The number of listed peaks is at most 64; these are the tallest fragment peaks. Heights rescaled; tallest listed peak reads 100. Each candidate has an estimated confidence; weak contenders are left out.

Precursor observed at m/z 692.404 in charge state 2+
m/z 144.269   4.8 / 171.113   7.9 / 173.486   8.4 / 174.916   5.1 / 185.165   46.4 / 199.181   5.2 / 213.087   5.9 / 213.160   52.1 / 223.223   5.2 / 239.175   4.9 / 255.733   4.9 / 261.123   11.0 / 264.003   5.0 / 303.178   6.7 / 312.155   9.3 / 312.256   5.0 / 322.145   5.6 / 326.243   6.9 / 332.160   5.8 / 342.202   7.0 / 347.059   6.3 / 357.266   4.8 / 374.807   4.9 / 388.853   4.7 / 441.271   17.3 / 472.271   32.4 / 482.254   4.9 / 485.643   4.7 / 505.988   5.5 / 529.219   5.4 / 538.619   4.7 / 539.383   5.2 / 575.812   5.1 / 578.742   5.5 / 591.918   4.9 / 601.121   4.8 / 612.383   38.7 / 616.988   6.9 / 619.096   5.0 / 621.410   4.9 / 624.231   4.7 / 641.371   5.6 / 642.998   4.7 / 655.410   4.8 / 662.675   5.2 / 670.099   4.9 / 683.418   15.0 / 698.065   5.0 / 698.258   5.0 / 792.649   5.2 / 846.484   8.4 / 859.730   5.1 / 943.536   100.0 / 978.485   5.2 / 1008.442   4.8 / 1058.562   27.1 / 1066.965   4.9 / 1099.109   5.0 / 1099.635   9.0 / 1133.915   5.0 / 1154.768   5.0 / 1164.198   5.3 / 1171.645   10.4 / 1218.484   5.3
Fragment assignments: 303.178 is y3 | 612.383 is y6 | 683.418 is y7 | 846.484 is y8 | 943.536 is y9 | 472.271 is y9^2 | 1058.562 is y10 | 1171.645 is y11 | 213.160 is b2 | 326.243 is b3 | 441.271 is b4 | 185.165 is a2 | 171.113 is internal-VA | 213.087 is internal-DP | 261.123 is internal-PY | 332.160 is internal-PYA | 342.202 is internal-LLD
Sequence: VLLDPYAPLVAGR
Posterior probability: 0.99
Chemical formula: C65H106N16O17; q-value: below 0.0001; Residues the ladder does not order: V1-L2, P8-V10, A11-R13

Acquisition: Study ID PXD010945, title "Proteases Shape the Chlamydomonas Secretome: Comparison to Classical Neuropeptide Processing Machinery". The analysed material came from Chlamydomonas reinhardtii. Conditions of this sample: material: soluble secretome of mating gametes; extract: SDS-PAGE gel slice, tryptic digest. Digest: trypsin. Instrument | Orbitrap Fusion.